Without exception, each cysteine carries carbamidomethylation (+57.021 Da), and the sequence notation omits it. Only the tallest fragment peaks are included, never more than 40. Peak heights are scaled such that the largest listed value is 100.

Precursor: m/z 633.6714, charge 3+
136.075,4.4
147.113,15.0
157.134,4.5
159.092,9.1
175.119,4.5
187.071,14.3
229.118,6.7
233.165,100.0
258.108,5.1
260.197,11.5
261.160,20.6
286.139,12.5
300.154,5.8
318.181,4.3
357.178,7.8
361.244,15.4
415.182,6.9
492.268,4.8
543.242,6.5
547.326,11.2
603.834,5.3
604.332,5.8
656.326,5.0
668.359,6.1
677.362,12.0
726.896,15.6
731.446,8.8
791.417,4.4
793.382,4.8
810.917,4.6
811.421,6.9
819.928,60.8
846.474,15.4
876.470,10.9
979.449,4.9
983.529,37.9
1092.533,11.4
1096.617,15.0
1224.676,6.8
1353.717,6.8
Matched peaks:
147.113: y(1) +K
260.197: y(2) +L
361.244: y(3) +T
547.326: y(4) +W
731.446: y(6) +AL
846.474: y(7) +D
983.529: y(8) +H
492.268: y(8)(2+)
1096.617: y(9) +I
1224.676: y(10) +Q
1353.717: y(11) +E
677.362: y(11)(2+)
726.896: y(12)(2+) +V
791.417: y(13)(2+) +E
819.928: y(14)(2+) +G
876.470: y(15)(2+) +L
261.160: b(2) +FL
318.181: b(3) +G
603.834: y(10)-H2O(2+)
604.332: y(10)-NH3(2+)
668.359: y(11)-H2O(2+)
810.917: y(14)-H2O(2+)
811.421: y(14)-NH3(2+)
233.165: a(2)
187.071: int GE
229.118: int EV
258.108: int EQ
286.139: int GEV
300.154: int LGE
357.178: int VEQ
415.182: int GEVE
159.092: imm(W)
What it could be:
- FLGEVEQIHDALWTLK | 99%
Modified residues: none | Chemical formula: C89H135N21O25 | Matched intensity: 91% | Bond coverage: 14 of 15 | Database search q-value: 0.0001 | Order taken from the database: A11-L12

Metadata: Sample species: Methylocystis hydrogenophila. The sample: strain: SC2; material: cells. Protein cleavage by trypsin. The mass spectrometer was Q Exactive.